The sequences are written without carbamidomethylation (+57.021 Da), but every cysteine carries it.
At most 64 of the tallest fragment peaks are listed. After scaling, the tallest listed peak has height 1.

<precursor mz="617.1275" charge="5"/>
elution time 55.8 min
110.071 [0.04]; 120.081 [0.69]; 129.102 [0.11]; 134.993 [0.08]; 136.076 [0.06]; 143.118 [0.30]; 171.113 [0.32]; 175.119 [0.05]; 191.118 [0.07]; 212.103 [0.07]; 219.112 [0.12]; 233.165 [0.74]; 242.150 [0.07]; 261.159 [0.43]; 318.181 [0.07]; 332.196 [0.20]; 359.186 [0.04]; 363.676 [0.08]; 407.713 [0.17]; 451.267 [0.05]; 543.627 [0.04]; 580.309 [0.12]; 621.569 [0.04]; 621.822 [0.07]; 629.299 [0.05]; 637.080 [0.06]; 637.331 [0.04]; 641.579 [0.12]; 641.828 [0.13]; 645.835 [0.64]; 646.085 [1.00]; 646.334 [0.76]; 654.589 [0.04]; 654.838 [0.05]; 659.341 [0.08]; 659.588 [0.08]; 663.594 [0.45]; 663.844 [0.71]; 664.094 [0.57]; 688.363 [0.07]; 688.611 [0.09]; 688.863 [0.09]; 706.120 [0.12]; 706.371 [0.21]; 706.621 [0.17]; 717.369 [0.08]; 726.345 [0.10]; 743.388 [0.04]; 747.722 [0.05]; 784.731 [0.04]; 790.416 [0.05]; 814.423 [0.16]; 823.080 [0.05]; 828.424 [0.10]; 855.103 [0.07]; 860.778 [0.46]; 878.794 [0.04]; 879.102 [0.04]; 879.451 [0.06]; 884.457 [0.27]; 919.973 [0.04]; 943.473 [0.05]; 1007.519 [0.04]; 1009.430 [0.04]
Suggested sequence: LFAVAPNQNLKEQ(+0.98)GLRDIASTPHELYR (probable)
Modified residues: deamidation on Q13
Calculated monoisotopic mass: 3080.6043 Da
Precursor mass error: -1.0 ppm
Intensity explained: 35%
Bond coverage: 14 of 26
Protein's organism: Homo sapiens
Residues the ladder does not order: L1-F2, N9-L10, E12-T21, L25-Y26
Ions assigned:
- imm(H), 110.07
- imm(F), 120.08
- imm(Y), 136.08
- y_1, 175.12
- a_2, 233.17
- internal AVA, 242.15
- b_2, 261.16
- internal FAV, 318.18
- b_3, 332.20
- y_5++, 359.19
- y_6++, 407.71
- y_3, 451.27
- y_4, 580.31
- y_5, 717.37
- y_19+++, 747.72
- y_20+++, 790.42
- y_6, 814.42
- y_21+++, 828.42
- y_22+++, 860.78
- y_23+++, 884.46
- y_16++, 943.47
- y_17++, 1007.52

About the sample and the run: The material is from Homo sapiens. Tissue homogenised in OFFGel buffer (urea, thiourea, DTT); 2 mg protein OFFGel fractionated (pH 3-10, 12 fractions); acetone precipitation, reduction, alkylation, trypsin digestion, stage-tip cleanup; 120 min acetonitrile gradient on Q Exactive, DDA. Sample details: run type: fraction series; material: ureter tissue; clinical group: healthy; extract: whole tissue protein extract, OFFGel isoelectric focusing prefractionation, tryptic digest; method: Q Exactive, 120 min reversed-phase gradient, DDA; fraction: OFFGel fraction 7. Proteins were subjected to digestion with trypsin. Fragmentation = HCD.